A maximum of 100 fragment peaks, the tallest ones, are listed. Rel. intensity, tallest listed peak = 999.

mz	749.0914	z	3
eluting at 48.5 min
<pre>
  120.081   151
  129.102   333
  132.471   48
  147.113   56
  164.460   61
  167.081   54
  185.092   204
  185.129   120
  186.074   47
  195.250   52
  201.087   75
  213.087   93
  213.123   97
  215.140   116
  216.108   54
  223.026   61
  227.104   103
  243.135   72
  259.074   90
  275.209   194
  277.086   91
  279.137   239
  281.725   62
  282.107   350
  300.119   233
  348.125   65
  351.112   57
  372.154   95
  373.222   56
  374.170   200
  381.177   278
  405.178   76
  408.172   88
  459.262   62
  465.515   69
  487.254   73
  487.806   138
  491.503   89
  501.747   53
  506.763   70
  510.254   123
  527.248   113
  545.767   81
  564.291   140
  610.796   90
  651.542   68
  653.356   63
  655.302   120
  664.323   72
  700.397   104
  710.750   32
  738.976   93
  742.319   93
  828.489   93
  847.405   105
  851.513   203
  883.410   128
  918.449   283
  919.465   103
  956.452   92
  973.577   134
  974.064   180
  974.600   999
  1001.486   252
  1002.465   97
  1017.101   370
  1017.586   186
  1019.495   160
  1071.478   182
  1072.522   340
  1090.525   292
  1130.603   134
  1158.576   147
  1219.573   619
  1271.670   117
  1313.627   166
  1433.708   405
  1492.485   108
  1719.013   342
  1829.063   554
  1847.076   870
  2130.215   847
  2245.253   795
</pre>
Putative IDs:
#1 DPSVQQDIKFLPFKVVEKK: 0.99
Matched intensity: 53% | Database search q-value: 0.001 | Precursor neutral mass: 2244.252 Da | Residues whose order the peaks leave open: D7-I8, K9-F10, P12-E17
Interpreted peaks: 120.081 (Imm-F); 129.102 (y1-H2O); 147.113 (y1); 185.092 (a2); 213.087 (b2); 275.209 (y2); 282.107 (b3-H2O); 300.119 (b3); 372.154 (internal-QQD); 373.222 (internal-PFK); 381.177 (b4-H2O); 487.806 (y8²⁺); 527.248 (b5); 655.302 (b6); 710.750 (y18³⁺); 851.513 (y14-NH3²⁺); 883.410 (b8); 973.577 (y16²⁺); 974.600 (y8); 1017.101 (y17²⁺); 1158.576 (b10); 1271.670 (b11); 1719.013 (y14); 1829.063 (y15-H2O); 1847.076 (y15); 2130.215 (y18); 2245.253 (prec)

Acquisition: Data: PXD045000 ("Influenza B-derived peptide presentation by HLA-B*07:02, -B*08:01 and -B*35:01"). The sample was obtained from Homo sapiens. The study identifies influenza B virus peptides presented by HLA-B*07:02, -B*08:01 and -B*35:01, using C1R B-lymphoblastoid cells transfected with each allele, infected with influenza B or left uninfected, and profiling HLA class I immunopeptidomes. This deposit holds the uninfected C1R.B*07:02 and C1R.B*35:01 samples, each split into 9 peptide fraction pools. Recorded for this sample: strain: C1R.B*07:02; material: B-lymphoblastoid cells; genotype: transfected with HLA-B*07:02; treatment: uninfected; extract: HLA class I peptides immunopurified with W6/32 antibody; fraction: pool 6. Protease treatment was omitted before the peptides were measured. Acquired on Q Exactive.